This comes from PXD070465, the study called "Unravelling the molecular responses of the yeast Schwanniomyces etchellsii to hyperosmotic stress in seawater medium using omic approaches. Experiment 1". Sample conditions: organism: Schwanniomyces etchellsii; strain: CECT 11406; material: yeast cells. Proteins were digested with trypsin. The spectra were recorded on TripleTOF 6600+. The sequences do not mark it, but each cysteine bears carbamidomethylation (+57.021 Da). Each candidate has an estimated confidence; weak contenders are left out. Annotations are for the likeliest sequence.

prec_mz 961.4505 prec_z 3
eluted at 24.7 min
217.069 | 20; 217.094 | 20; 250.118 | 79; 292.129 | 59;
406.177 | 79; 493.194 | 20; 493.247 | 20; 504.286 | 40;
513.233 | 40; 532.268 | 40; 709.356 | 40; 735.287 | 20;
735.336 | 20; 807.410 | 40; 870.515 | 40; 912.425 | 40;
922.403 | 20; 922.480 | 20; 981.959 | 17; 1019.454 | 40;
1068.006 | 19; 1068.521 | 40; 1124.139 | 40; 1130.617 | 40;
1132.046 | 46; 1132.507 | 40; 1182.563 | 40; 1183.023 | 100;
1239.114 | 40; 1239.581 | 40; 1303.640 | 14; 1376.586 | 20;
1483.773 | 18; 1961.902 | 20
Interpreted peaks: 870.515 -> y_8 | 1130.617 -> y_10 | 1961.902 -> y_17 | 1132.046 -> y_20^2+ | 1182.563 -> y_21^2+ | 1239.114 -> y_22^2+ | 406.177 -> b_3 | 250.118 -> a_2
Matches:
1) NYQITETASDNEEEKEMSLVEIGPR, probability 0.60